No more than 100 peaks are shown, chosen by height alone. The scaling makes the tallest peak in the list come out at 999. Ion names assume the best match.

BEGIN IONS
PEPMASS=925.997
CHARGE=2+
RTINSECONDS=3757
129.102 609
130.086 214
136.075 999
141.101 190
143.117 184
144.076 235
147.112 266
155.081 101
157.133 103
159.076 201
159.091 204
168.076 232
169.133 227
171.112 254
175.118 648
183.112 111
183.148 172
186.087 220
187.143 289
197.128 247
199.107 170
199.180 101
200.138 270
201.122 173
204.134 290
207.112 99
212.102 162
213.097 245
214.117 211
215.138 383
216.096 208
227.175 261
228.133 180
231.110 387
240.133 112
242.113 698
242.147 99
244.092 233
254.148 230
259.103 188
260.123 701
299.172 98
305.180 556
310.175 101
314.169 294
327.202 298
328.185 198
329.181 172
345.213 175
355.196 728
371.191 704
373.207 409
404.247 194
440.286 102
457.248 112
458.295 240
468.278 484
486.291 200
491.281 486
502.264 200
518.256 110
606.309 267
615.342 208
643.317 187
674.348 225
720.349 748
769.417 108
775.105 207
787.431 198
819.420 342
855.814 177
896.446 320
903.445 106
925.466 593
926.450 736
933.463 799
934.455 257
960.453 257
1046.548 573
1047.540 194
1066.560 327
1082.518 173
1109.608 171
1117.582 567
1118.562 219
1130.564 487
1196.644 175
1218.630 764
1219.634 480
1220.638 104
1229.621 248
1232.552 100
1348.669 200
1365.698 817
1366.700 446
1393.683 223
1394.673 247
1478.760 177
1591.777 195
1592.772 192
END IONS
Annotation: none made
Likeliest peptide: unidentified
Measured neutral mass: 1849.979 Da

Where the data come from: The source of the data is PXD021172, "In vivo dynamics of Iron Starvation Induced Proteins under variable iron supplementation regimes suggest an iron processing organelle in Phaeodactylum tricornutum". This sample is of Phaeodactylum tricornutum origin. The sample: material: cells. Proteolysis was carried out with trypsin. Instrument | Q Exactive Plus.